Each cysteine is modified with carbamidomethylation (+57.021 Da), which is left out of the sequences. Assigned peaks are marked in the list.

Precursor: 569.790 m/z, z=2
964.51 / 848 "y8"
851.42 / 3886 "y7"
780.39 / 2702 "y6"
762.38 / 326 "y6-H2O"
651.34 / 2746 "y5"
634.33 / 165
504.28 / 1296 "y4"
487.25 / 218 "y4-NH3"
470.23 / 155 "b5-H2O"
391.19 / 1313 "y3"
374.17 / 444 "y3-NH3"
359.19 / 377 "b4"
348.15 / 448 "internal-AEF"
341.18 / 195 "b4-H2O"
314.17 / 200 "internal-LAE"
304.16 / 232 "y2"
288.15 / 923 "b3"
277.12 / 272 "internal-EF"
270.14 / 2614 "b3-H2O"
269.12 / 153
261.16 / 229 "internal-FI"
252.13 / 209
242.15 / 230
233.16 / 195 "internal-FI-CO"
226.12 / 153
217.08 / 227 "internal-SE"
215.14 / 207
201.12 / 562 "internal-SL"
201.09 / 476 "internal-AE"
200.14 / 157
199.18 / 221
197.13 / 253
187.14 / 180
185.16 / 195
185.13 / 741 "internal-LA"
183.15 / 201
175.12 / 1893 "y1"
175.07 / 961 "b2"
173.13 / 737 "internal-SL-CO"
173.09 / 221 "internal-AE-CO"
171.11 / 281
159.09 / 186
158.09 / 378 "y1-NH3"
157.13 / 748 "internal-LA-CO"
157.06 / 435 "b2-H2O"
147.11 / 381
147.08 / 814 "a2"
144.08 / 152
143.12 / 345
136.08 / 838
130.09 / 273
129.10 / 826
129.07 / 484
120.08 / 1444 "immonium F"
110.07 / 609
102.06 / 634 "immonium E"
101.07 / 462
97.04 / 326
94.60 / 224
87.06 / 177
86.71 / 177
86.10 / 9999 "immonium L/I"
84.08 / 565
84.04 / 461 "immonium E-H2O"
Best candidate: SSLAEFISER
Estimated confidence: near certain, 99%
PTMs: none
Elemental formula: C49H79N13O18
Calculated mass: 1137.5666 Da
Bond coverage: 8 of 9
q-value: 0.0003
Protein: GPI-anchor transamidase component PIGU (PIGU, Q9H490)
Position in protein: 22-31
Species: Homo sapiens
Observed mass: 1137.565 Da
Order taken from the database: none

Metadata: Source organism: Homo sapiens. Conditions of this sample: run type: fraction series; strain: 143B osteosarcoma-derived cybrid; genotype: lacking mitochondrial MT-CO1 (Cox1); extract: blue-native gel slice, in-gel tryptic digest; fraction: 30. The digestion used trypsin. Instrument = Q Exactive; fragmentation = HCD.